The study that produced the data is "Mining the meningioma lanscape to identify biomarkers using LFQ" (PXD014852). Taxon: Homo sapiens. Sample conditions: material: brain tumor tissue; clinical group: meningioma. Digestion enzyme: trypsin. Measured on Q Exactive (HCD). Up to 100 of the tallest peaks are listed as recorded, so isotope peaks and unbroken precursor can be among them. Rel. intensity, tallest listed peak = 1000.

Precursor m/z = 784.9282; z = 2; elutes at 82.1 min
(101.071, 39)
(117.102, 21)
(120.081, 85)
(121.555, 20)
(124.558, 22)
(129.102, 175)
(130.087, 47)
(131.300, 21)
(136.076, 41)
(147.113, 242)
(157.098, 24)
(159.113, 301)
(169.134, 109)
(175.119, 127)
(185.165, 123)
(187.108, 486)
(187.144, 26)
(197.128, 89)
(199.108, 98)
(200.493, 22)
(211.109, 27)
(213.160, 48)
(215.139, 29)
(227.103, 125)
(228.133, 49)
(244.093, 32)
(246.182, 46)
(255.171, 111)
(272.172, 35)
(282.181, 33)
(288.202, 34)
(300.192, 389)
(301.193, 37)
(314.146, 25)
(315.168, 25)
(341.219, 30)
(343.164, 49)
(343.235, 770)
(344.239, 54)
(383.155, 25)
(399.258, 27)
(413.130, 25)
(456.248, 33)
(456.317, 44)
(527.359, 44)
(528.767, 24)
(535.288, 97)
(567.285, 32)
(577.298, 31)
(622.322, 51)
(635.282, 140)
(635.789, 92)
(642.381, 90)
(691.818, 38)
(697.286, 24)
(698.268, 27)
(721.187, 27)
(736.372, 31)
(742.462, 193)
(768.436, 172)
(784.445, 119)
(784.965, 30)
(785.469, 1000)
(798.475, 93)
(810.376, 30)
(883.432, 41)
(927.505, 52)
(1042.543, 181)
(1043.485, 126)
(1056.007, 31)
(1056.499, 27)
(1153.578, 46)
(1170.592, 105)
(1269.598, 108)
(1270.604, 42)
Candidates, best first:
#1 SVIVQDEGVDAIPVK (prob. 0.99)
Formula: C69H117N17O24
Cleavages seen: 12 of 14
Protein match: Plexin-B2 (PLXNB2, O15031)
Position in protein: 1466-1480
Organism: Homo sapiens
Specificity: one end was not made by the enzyme
Order not shown by the fragments: S1-V2, G8-V9
Annotated peaks:
147.113,y1
246.182,y2
343.235,y3
456.317,y4
527.359,y5
642.381,y6
798.475,y8
927.505,y9
1042.543,y10
1170.592,y11
187.108,b2
300.192,b3
399.258,b4
129.102,y1-H2O
130.087,y1-NH3
1153.578,y11-NH3
577.298,y11-NH3++
282.181,b3-H2O
159.113,a2
157.098,internal GV
169.134,internal PV-CO
185.165,internal VI-CO
197.128,internal PV
213.160,internal VI
228.133,internal VQ
244.093,internal QD
341.219,internal IVQ
456.248,internal IVQD
101.071,immonium Q
301.193,b3 isotope
344.239,y3 isotope